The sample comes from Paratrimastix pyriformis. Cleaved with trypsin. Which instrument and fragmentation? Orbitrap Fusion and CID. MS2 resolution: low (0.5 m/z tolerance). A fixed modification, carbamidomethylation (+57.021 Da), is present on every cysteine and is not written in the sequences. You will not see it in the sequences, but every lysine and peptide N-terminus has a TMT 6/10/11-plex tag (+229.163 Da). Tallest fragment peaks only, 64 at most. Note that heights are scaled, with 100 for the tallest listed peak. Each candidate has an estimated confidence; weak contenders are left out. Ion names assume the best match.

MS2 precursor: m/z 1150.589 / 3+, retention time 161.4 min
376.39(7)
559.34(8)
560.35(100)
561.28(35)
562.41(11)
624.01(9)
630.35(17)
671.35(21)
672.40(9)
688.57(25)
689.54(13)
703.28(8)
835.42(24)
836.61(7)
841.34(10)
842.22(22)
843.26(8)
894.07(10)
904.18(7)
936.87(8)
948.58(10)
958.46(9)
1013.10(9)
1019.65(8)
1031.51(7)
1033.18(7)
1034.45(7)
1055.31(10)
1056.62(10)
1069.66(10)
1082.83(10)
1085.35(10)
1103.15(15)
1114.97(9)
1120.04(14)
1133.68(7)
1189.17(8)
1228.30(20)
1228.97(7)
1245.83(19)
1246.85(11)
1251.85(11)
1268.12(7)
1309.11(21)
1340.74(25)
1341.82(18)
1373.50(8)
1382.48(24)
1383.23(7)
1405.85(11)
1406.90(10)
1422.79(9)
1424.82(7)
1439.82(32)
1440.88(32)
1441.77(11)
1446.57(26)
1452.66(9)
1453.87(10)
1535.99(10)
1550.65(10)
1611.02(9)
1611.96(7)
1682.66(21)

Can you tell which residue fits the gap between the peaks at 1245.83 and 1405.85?
A residue mass of 160.03, that of cysteine (C) with carbamidomethylation, matches the observed gap of 160.02.

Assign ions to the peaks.
376.39 y1; 560.35 y3; 688.57 y4; 835.42 y5; 948.58 y6; 1019.65 y7; 1245.83 y9; 1405.85 y10; 703.28 y10++; 630.35 b3; 1340.74 b10; 1439.82 b11; 1611.02 b13; 958.46 b16++; 1251.85 b21++; 1422.79 b11-NH3; 671.35 y4-NH3 or b10++; 841.34 b14++ or y12++; 1103.15 b18++ or y18-H2O++; 561.28 y3 isotope; 689.54 y4 isotope; 836.61 y5 isotope; 1246.85 y9 isotope; 1341.82 b10 isotope; 1406.90 y10 isotope; 1440.88 b11 isotope; 1611.96 b13 isotope

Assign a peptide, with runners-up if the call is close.
WTLPDGQEALVGNASFECPEALFQPSK (high, 99%)

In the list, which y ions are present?
y1, y3, y4, y5, y6, y7, y9 and y10.

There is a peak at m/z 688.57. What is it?
The peak at m/z 688.57 is y4: the last 4 residues (QPSK), charge 1+.